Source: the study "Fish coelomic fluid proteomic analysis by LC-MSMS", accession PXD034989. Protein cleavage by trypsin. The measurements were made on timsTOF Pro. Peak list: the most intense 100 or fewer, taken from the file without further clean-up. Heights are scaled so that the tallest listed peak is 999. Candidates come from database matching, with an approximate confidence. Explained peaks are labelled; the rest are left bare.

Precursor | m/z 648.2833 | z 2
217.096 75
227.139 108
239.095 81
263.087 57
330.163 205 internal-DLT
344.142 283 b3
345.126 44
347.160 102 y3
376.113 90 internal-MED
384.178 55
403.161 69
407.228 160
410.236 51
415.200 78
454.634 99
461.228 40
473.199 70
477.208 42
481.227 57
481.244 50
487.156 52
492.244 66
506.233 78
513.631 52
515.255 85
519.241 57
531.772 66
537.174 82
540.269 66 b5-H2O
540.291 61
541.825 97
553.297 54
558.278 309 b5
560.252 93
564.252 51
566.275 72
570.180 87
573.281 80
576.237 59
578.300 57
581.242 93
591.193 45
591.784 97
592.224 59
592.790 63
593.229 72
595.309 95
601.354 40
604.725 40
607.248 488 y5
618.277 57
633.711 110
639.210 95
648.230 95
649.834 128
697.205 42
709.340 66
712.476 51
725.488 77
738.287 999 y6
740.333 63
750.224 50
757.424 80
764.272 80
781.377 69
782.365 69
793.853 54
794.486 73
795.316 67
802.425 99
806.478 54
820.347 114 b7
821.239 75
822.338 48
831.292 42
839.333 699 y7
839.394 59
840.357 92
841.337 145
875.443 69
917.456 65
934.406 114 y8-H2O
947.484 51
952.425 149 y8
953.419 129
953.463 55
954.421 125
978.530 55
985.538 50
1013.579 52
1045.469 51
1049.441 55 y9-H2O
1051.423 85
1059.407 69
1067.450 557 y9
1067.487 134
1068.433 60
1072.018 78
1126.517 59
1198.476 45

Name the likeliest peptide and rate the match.
  DLDLTMMEDGR, probability 0.99